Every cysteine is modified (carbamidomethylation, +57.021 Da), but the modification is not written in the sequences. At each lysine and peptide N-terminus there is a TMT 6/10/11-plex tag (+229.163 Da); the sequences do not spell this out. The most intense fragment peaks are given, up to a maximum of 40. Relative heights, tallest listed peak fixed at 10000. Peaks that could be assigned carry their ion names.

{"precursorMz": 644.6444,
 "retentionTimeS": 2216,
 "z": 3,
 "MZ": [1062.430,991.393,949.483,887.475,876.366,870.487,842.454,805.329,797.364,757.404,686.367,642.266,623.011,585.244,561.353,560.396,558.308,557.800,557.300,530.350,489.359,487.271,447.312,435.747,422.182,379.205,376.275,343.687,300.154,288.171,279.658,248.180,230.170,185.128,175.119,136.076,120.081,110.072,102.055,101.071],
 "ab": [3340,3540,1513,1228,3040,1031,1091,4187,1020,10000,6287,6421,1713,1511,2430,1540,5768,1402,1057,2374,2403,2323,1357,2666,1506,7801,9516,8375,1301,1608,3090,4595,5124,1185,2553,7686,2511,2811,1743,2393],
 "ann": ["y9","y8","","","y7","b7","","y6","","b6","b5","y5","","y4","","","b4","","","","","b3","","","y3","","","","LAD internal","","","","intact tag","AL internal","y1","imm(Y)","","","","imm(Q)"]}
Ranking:
- ADAAQALADAYGYSCR | secure, 99%
PTMs: only the fixed ones; Precursor error: +3.5 ppm; Explained intensity: 52%; Bonds covered: 12 of 15; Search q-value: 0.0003; Source protein: Probable cytosol aminopeptidase (pepA, A0ABX6NJZ2); Precursor neutral mass: 1930.911 Da; Specificity: one end was not made by the enzyme

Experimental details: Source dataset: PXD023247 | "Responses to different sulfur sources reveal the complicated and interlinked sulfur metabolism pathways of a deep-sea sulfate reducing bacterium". organism=Oceanidesulfovibrio marinus. Experimental condition: run type: fraction series; strain: CS1; material: cells. Protease for the digest: trypsin. How were the spectra acquired? On Q Exactive Plus, using HCD.